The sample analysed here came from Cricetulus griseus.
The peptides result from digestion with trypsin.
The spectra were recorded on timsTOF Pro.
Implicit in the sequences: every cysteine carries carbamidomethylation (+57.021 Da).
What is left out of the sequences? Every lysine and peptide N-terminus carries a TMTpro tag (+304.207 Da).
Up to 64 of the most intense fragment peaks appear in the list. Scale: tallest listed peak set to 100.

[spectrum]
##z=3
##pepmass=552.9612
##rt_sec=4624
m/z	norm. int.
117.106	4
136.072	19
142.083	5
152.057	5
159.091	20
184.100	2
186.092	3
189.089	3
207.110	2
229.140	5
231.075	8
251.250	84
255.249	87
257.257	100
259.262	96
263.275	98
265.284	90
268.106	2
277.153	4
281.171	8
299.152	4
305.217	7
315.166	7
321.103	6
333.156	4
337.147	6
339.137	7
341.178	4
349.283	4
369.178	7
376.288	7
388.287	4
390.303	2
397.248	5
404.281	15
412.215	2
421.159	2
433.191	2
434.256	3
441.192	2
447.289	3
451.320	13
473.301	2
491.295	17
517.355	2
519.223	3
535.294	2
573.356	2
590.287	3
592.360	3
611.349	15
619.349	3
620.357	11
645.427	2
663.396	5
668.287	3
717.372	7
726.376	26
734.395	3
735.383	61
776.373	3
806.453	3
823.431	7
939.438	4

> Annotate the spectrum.
451.320 → y_1 +K
611.349 → y_2 +C
726.376 → y_3 +D
823.431 → y_4 +P
412.215 → y_4²⁺
404.281 → b_1 +V
620.357 → b_3 +SE
735.383 → b_4 +D
473.301 → b_2-H2O
717.372 → b_4-H2O
376.288 → a_1
592.360 → a_3

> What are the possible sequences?
VSEDVPDCK
P(correct): 0.99

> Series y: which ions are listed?
y1, y2, y3 and y4.

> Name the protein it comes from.
Integrator complex subunit 9 (A0A8C2QPJ0), residues 593 to 601 (shared; other genes: 3).

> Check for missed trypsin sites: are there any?
Zero.